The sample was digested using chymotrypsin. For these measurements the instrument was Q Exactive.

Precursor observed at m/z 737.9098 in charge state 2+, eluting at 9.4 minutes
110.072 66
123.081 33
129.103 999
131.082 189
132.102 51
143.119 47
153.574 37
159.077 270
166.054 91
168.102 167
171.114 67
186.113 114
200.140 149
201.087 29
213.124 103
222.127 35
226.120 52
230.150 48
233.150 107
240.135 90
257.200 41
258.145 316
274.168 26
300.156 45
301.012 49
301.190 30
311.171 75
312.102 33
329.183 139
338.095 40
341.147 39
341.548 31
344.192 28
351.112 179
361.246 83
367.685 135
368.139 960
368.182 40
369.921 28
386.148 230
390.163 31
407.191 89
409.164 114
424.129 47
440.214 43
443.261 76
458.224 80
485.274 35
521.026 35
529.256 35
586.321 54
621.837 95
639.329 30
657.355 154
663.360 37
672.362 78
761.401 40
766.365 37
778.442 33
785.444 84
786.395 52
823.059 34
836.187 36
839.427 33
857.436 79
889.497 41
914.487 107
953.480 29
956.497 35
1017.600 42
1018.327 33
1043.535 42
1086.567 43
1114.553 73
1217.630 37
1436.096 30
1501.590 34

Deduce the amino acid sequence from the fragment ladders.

Precursor m/z 737.9098 at 2+ works out to 1473.805 Da neutral mass.

The y series goes from the C-terminus, and its starting value is water plus a proton (19.018):
y1 132.102: +113.084 = L/I
y2 233.150: +101.048 = T
y3 361.246: +128.096 = K
y? 761.401: +400.155 = a gap (residues unknown)
y? 889.497: +128.096 = K
y? 1017.600: +128.103 = K
Last y ion to whole peptide (MH+): 457.21 = a gap (residues unknown)

The b-ion series, read from the N-terminus, with a start of 1.007 (one proton):
b2 159.077: +158.070 = a mass that would fit A + S, or G + T
b3 258.145: +99.068 = V
b4 329.183: +71.038 = A
b5 458.224: +129.041 = E
b6 586.321: +128.097 = K
b8 785.444: +199.123 = a mass that would fit A + K
b9 914.487: +129.043 = E
b10 1043.535: +129.048 = E

Joining the ladders at b 785.444 and y 761.401: 71.03 = A
Joining the ladders at b 1043.535 and y 361.246: 71.04 = A

Combined: <158.070>VAEKKAEEAKTL. These steps give only the mass of each gap. Leu and Ile weigh the same, so both are written L.

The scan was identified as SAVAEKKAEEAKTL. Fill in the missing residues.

- SA: calculated 158.069, observed 158.070
Total: 1473.804 Da calculated, 1473.805 Da from the precursor.

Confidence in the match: 99%
Fragment annotation: 132.102 = y1 +L; 233.150 = y2 +T; 361.246 = y3 +K; 761.401 = y7; 889.497 = y8 +K; 1017.600 = y9 +K; 159.077 = b2 +SA; 258.145 = b3 +V; 329.183 = b4 +A; 458.224 = b5 +E; 586.321 = b6 +K; 785.444 = b8 +KA; 914.487 = b9 +E; 1043.535 = b10 +E; 621.837 = b12++ +AK; 672.362 = b13++ +T; 240.135 = b3-H2O; 311.171 = b4-H2O; 440.214 = b5-H2O; 663.360 = b13-H2O++; 131.082 = a2; 230.150 = a3; 301.190 = a4; 300.156 = internal VAE